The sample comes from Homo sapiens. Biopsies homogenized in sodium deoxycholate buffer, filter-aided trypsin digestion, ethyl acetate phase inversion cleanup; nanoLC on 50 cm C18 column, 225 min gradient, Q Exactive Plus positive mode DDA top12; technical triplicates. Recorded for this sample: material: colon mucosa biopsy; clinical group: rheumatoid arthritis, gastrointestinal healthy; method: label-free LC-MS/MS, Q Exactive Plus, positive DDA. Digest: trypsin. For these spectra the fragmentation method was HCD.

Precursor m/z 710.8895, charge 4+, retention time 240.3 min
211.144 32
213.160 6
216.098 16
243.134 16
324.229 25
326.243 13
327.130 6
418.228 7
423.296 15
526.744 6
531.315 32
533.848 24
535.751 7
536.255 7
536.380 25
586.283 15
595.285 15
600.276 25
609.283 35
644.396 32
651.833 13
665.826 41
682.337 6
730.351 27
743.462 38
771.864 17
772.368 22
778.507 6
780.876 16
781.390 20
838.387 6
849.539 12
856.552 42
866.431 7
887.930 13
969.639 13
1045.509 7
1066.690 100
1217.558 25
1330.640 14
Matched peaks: 418.228 [y4]; 531.315 [y5 +I]; 644.396 [y6 +L]; 743.462 [y7 +V]; 856.552 [y8 +L]; 969.639 [y9 +L]; 1066.690 [y10 +P]; 533.848 [y10++]; 682.337 [b6]; 781.390 [b7 +V]; 535.751 [b10++ +SDS]; 1217.558 [b11 +F]; 609.283 [b11++]; 1330.640 [b12 +L]; 665.826 [b12++]; 730.351 [b13++ +E]; 780.876 [b14++ +T]; 526.744 [b10-H2O++]; 600.276 [b11-H2O++]; 771.864 [b14-H2O++]; 772.368 [b14-NH3++]; 211.144 [internal PL]; 213.160 [internal LV]; 216.098 [internal TN]; 243.134 [internal LE]; 324.229 [internal PLL]; 326.243 [internal LLV]; 423.296 [internal VPLL]; 536.380 [internal PLLVL]; 536.255 [b10++ iso1]
Rank 1: KAVMDHVSDSFLETNVPLLVLIEAAK at M+1
Certainty: 50%
Alternatives: KAVMDHVSDSFLETN[Deamidated]VPLLVLIEAAK 40%
A deamidated peptide is hard to tell from a heavier isotope of the unmodified one.
Protein: Catenin alpha-1 (CTNNA1, P35221)
Residues: 384-409
Taxon: Homo sapiens